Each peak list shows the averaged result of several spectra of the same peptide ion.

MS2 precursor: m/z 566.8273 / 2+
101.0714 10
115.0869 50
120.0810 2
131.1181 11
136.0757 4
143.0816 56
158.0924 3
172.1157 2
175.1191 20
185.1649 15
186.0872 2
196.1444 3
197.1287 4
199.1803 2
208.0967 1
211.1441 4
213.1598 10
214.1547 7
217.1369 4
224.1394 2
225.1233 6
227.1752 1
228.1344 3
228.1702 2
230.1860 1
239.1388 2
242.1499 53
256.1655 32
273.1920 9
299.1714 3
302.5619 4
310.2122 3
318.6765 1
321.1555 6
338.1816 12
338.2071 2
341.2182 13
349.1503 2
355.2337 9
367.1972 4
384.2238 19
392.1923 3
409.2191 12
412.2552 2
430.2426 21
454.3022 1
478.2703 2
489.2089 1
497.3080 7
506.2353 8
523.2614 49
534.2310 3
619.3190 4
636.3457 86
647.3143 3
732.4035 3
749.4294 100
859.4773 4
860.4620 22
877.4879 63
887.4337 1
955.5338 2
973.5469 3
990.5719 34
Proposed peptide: (+43.01)-VLQLINAYR [firm, 99%]
Modified residues: carbamylation on the N-terminus; Formula: C51H85N15O14; Cleavages seen: 8 of 8; Order not fixed by the main ion series: none
Ion assignments:
101.0714 10 = immonium Q
115.0869 50 = a1
120.0810 2 = none
131.1181 11 = none
136.0757 4 = immonium Y
143.0816 56 = b1
158.0924 3 = y1-NH3
172.1157 2 = none
175.1191 20 = y1
185.1649 15 = none
186.0872 2 = int NA
196.1444 3 = none
197.1287 4 = none
199.1803 2 = int LI-CO
208.0967 1 = none
211.1441 4 = none
213.1598 10 = none
214.1547 7 = int LQ-CO
217.1369 4 = none
224.1394 2 = none
225.1233 6 = none
227.1752 1 = int LI
228.1344 3 = int IN
228.1702 2 = a2
230.1860 1 = none
239.1388 2 = none
242.1499 53 = int LQ
256.1655 32 = b2
273.1920 9 = none
299.1714 3 = int INA
302.5619 4 = none
310.2122 3 = none
318.6765 1 = y5++
321.1555 6 = y2-NH3
338.1816 12 = y2
338.2071 2 = none
341.2182 13 = int LIN
349.1503 2 = int NAY
355.2337 9 = int LQL
367.1972 4 = b3-NH3
384.2238 19 = b3
392.1923 3 = y3-NH3
409.2191 12 = y3
412.2552 2 = int LINA
430.2426 21 = none
454.3022 1 = none
478.2703 2 = none
489.2089 1 = none
497.3080 7 = b4
506.2353 8 = y4-NH3
523.2614 49 = y4
534.2310 3 = none
619.3190 4 = y5-NH3
636.3457 86 = y5
647.3143 3 = none
732.4035 3 = y6-NH3
749.4294 100 = y6
859.4773 4 = none
860.4620 22 = y7-NH3
877.4879 63 = y7
887.4337 1 = none
955.5338 2 = none
973.5469 3 = y8-NH3
990.5719 34 = y8

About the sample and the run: The sample analysed here came from Escherichia coli. Fragmentation by HCD.